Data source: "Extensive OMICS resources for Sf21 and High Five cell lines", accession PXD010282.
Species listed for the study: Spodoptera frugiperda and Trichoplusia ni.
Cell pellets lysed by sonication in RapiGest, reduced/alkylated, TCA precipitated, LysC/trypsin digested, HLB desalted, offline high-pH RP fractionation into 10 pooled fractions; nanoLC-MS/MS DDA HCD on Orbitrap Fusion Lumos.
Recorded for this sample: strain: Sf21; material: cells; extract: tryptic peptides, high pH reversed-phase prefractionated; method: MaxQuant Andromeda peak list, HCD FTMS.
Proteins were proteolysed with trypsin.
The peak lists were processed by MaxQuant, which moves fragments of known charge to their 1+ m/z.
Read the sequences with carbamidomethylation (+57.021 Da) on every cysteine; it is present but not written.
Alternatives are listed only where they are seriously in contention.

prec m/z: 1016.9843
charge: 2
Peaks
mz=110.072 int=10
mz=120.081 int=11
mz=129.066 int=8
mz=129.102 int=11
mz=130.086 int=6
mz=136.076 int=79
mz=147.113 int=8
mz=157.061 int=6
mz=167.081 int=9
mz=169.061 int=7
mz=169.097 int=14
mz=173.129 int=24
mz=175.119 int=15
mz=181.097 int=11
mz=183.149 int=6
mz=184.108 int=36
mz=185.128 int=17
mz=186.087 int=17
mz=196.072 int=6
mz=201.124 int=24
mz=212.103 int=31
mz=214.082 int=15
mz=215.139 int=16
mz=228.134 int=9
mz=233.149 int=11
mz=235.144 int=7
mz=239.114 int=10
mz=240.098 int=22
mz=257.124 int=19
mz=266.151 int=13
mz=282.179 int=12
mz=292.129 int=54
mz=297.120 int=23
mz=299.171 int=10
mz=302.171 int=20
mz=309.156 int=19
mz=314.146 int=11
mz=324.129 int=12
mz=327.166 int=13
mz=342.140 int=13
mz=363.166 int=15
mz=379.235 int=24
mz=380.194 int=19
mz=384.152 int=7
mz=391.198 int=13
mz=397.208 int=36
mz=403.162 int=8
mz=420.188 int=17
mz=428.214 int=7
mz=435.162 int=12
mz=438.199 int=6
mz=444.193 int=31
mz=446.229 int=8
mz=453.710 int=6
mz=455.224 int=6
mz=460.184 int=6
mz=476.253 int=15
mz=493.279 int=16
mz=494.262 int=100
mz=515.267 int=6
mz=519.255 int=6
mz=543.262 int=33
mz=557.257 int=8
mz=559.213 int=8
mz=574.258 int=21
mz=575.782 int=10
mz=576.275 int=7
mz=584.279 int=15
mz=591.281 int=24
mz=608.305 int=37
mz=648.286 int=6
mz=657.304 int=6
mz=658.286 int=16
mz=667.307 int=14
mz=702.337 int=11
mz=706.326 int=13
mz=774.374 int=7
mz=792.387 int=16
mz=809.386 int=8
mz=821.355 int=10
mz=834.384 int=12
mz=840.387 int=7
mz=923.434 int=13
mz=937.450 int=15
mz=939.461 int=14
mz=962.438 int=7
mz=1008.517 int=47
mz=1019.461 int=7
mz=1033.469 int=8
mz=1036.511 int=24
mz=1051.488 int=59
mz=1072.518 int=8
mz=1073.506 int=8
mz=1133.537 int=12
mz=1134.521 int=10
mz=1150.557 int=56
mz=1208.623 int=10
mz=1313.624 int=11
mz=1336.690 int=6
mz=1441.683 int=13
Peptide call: NPPALDPSMQVYQQGSSLT
ID confidence: secure
Lower-ranked matches: none found
PTMs: none
Formula: C87H137N23O31S
Error: -1.5 ppm
Backbone bonds with an ion: 12 of 18
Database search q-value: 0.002
From protein: Eukaryotic translation initiation factor 5 (LOC118267830, A0A9R0DP28)
Position in protein: 145-163
Protein's organism: Spodoptera frugiperda
Neutral mass: 2031.954 Da
Cleavage: one end was not made by the enzyme
Order taken from the database: N1-P2, P7-S8, Q14-S17, L18-T19
Peak labels: {"233.15": "y2 +LT", "212.10": "b2 +NP", "309.16": "b3 +P", "380.19": "b4 +A", "493.28": "b5 +L", "608.31": "b6 +D", "792.39": "b8 +PS", "923.43": "b9 +M", "1051.49": "b10 +Q", "1150.56": "b11 +V", "1313.62": "b12 +Y", "1441.68": "b13 +Q", "215.14": "y2-H2O", "302.17": "y3-H2O", "446.23": "y5-H2O", "702.34": "y7-H2O", "292.13": "b3-NH3", "363.17": "b4-NH3", "476.25": "b5-NH3", "591.28": "b6-NH3", "774.37": "b8-H2O", "1033.47": "b10-H2O", "1133.54": "b11-NH3", "184.11": "a2", "266.15": "PPA internal", "282.18": "PAL internal", "314.15": "QQG internal", "379.24": "PPAL internal", "391.20": "QVY internal", "397.21": "PALD internal", "420.19": "YQQ internal", "444.19": "PSMQ internal", "494.26": "PPALD internal", "519.26": "QVYQ internal", "543.26": "PSMQV internal", "706.33": "PSMQVY internal", "136.08": "imm(Y)"}